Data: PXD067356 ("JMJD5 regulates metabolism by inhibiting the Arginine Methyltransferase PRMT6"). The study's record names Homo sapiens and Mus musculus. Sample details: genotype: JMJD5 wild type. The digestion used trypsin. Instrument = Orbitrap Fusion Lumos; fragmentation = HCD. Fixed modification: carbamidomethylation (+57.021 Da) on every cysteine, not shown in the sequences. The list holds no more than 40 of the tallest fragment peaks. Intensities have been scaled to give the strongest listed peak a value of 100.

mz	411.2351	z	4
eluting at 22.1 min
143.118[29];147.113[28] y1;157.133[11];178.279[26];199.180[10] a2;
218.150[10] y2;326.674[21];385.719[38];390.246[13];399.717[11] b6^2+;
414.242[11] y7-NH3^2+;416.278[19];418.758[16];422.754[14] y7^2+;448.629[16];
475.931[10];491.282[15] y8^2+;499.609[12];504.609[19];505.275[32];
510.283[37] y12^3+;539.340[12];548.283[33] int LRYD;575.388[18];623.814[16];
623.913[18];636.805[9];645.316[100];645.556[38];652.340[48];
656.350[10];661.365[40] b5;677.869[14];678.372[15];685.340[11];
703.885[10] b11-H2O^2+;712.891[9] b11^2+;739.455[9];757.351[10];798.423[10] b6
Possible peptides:
1) LLRYDHQQRLTAK (prob. 90%)
Theoretical neutral mass: 1640.9111 Da
Error: +0.1 ppm
Matched intensity: 29%
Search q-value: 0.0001